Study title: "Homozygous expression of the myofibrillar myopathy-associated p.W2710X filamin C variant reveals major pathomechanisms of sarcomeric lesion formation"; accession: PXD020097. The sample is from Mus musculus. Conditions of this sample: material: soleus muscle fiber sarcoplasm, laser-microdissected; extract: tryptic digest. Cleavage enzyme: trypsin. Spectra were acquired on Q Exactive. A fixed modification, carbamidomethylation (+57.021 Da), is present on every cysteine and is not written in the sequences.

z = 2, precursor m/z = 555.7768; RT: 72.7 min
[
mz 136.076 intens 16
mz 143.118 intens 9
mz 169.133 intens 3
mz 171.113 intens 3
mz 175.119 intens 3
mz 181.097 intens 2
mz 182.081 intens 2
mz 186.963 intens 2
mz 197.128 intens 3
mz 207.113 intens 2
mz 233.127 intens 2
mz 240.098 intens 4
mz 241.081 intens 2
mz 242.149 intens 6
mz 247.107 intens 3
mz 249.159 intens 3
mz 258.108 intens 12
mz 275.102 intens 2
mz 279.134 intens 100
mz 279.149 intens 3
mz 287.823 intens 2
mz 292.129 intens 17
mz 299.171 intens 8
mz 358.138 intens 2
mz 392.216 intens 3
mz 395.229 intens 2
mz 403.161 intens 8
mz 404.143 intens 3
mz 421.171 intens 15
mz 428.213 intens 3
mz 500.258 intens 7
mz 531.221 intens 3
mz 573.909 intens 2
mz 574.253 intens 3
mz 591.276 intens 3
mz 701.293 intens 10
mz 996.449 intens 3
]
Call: GLQEYQLPY [0.99]
Formula: C52H75N11O16
Precursor mass error: -0.3 ppm
Share of listed intensity explained: 77%
Measured neutral mass: 1109.539 Da
Stretches of unproven order: G1-L2
What each peak is: y2 279.134, int(YQ) 292.129, imm. Y 136.076, int(QEY) 421.171, int(QE) 258.108, a2 143.118, int(QEY-H2O) 403.161, b3 299.171, int(LQ) 242.149, int(QE-H2O) 240.098, b2 171.113, b4 428.213, y3 392.216, b5 591.276, b5-NH3 574.253, y1 182.081